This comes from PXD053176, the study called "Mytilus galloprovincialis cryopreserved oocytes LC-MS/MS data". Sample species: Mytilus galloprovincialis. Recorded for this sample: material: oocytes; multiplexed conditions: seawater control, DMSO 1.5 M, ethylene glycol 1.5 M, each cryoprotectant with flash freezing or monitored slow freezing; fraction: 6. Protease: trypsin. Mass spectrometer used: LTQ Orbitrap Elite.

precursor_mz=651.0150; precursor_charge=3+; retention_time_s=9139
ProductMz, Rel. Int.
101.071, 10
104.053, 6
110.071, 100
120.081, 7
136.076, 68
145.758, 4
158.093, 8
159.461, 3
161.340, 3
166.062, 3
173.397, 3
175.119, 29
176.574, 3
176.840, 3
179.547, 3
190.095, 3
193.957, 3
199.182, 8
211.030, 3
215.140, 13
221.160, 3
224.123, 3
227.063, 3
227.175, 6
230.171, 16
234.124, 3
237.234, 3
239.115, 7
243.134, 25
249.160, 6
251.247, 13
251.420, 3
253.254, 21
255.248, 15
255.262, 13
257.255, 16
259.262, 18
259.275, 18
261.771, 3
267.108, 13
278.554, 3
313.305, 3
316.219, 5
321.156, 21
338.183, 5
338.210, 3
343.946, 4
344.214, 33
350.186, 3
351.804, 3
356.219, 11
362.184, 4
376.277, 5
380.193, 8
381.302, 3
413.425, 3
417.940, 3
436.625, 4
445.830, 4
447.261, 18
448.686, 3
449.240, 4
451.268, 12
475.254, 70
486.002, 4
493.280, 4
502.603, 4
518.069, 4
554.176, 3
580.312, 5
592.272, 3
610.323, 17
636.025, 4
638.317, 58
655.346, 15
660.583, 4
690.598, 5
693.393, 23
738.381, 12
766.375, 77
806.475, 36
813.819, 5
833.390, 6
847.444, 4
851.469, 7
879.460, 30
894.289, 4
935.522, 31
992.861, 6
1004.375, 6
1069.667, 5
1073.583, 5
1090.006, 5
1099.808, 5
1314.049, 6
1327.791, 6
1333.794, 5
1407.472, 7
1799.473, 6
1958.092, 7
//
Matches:
1. (+229.16)-NMYQLHELLELYR	near certain
Chemical formula: C86[13C]4H140N21[15N]O24S | Mass error: -0.2 ppm | Share of listed intensity explained: 69% | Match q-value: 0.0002 | Precursor neutral mass: 1950.023 Da | Stretches of unproven order: none
Marked peaks: y1 +R 175.119 | y2 +Y 338.183 | y3 +L 451.268 | y4 +E 580.312 | y5 +L 693.393 | y6 +L 806.475 | y7 +E 935.522 | b1 +(+229.16)-N 344.214 | b2 +M 475.254 | b3 +Y 638.317 | b4 +Q 766.375 | b5 +L 879.460 | y1-NH3 158.093 | y2-NH3 321.156 | a1 316.219 | a2 447.261 | a3 610.323 | a4 738.381 | a5 851.469 | internal LL-CO 199.182 | internal EL-CO 215.140 | internal LL 227.175 | internal HE-CO 239.115 | internal EL 243.134 | internal HE 267.108 | internal ELL-H2O 338.210 | internal ELL 356.219 | internal LHE-H2O 362.184 | internal LHE 380.193 | internal LHEL 493.280 | imm Q 101.071 | imm M 104.053 | imm H 110.071 | imm Y 136.076 | intact tag 230.171